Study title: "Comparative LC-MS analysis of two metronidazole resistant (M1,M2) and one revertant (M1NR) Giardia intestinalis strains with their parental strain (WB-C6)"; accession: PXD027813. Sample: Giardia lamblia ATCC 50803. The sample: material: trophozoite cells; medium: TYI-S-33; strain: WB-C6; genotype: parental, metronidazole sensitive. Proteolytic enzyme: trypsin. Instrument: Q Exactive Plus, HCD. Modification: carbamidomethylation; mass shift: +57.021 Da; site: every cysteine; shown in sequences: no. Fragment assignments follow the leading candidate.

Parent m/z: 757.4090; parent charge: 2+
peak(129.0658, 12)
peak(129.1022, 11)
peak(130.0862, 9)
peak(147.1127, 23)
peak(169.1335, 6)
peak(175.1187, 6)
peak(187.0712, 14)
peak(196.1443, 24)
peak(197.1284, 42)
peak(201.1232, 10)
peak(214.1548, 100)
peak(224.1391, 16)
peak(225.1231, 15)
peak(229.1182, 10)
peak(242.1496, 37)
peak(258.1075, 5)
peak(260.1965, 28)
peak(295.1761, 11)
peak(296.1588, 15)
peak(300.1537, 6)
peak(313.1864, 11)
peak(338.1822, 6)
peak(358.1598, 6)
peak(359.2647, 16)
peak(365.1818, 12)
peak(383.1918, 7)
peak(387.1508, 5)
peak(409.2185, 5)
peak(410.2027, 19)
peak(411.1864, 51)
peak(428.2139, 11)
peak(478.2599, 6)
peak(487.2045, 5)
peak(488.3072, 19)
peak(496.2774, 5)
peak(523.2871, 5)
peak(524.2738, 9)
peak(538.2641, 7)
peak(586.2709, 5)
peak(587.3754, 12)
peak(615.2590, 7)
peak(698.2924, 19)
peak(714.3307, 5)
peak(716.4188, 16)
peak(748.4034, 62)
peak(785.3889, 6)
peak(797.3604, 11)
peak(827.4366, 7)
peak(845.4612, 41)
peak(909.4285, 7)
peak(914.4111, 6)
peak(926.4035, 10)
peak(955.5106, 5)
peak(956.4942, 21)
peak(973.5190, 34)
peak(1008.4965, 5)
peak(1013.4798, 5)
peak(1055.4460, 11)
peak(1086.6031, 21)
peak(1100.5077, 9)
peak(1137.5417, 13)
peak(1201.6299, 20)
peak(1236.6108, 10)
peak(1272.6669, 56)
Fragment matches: {"147.11": "y1", "260.20": "y2", "359.26": "y3", "488.31": "y4", "587.38": "y5", "716.42": "y6", "845.46": "y7", "973.52": "y8", "1086.60": "y9", "1201.63": "y10", "1272.67": "y11", "242.15": "b2", "313.19": "b3", "428.21": "b4", "129.10": "y1-H2O", "130.09": "y1-NH3", "955.51": "y8-H2O", "956.49": "y8-NH3", "478.26": "y8-H2O++", "224.14": "b2-H2O", "225.12": "b2-NH3", "295.18": "b3-H2O", "296.16": "b3-NH3", "410.20": "b4-H2O", "411.19": "b4-NH3", "523.29": "b5-H2O", "524.27": "b5-NH3", "909.43": "b8-H2O", "1008.50": "b9-H2O", "1137.54": "b10-H2O", "1236.61": "b11-H2O", "214.15": "a2", "748.40": "precursor-H2O++", "187.07": "int AD", "201.12": "int DL-CO", "229.12": "int DL", "258.11": "int QE", "300.15": "int IAD", "358.16": "int EEV", "387.15": "int QEE", "487.20": "int EEVE"}
Top hit: QIADLQEEVEVLK [secure]
Modified residues: none
Theoretical neutral mass: 1512.8035 Da
Precursor error: -0.1 ppm
Share of listed intensity explained: 77%
Backbone bonds with an ion: 11 of 12